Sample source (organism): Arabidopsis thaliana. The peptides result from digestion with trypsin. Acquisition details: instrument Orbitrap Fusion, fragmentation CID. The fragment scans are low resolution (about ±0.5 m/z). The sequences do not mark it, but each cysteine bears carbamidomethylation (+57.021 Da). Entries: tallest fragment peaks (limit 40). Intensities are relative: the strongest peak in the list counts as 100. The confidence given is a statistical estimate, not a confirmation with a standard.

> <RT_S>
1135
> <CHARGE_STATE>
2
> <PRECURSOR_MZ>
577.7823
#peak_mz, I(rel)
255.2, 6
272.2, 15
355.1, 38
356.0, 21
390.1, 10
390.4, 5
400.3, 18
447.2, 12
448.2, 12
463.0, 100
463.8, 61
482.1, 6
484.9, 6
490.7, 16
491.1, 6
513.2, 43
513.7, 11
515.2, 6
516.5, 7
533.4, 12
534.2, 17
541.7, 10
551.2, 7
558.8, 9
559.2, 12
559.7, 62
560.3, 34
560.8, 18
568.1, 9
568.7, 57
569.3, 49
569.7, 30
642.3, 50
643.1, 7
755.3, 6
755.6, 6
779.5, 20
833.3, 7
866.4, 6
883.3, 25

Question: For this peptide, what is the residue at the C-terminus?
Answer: The residue is arginine (R).

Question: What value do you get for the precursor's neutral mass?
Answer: (m/z − 1.00728) × 2 = 1153.550 Da.

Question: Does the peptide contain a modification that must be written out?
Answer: No, nothing to report.

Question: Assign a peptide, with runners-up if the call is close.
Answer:
1) SSSNHEIQPR | 0.99

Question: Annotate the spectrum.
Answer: 272.2 y2, 400.3 y3, 779.5 y6, 390.4 y6++, 447.2 y7++, 534.2 y9++, 755.6 b7, 883.3 b8, 255.2 y2-NH3, 866.4 b8-NH3, 490.7 y8++ or b9++, 513.2 b5 or y4, 642.3 y5 or b6, 568.7 prec-H2O++

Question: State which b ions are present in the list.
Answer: b7 and b8.

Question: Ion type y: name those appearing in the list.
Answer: y2, y3, y6, y7 and y9.

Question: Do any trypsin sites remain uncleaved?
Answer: No, none.